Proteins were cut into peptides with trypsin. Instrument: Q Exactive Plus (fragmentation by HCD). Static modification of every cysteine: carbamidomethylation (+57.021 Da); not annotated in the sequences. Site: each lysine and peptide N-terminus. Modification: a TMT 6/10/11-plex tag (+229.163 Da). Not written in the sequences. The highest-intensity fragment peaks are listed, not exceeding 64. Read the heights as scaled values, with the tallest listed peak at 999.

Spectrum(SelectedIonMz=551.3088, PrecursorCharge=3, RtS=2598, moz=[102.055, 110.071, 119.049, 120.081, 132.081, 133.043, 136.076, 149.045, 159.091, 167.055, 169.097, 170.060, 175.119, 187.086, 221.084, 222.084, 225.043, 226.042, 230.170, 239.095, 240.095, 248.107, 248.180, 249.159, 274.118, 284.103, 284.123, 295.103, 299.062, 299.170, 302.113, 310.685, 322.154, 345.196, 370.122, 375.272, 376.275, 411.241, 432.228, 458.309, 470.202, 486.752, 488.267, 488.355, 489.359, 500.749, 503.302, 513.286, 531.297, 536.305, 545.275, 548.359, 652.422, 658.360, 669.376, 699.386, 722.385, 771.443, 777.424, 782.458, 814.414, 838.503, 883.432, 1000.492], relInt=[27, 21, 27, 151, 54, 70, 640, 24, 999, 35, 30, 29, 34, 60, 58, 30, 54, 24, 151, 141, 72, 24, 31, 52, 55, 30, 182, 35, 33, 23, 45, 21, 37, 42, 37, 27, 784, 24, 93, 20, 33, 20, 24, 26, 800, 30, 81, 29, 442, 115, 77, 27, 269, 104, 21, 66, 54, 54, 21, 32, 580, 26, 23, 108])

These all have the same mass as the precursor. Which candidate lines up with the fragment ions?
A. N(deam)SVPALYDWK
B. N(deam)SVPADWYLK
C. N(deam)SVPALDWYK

B - N(deam)SVPADWYLK.

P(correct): 0.99
Peak assignments:
* 159.091 = W immonium
* 489.359 = y(2)
* 376.275 = y(1)
* 136.076 = Y immonium
* 814.414 = b(6)
* 531.297 = b(3)
* 652.422 = y(3)
* 284.123 = int PAD
* 230.170 = cleaved tag
* 1000.492 = b(7)
* 432.228 = b(2)
* 503.302 = a(3)
* 699.386 = b(5)
* 274.118 = int DW-CO
* 302.113 = int DW
* 345.196 = b(1)
* 470.202 = int PADW
* 169.097 = int PA
* 513.286 = b(3)-H2O
* 838.503 = y(4)
* 411.241 = y(4)-NH3 2+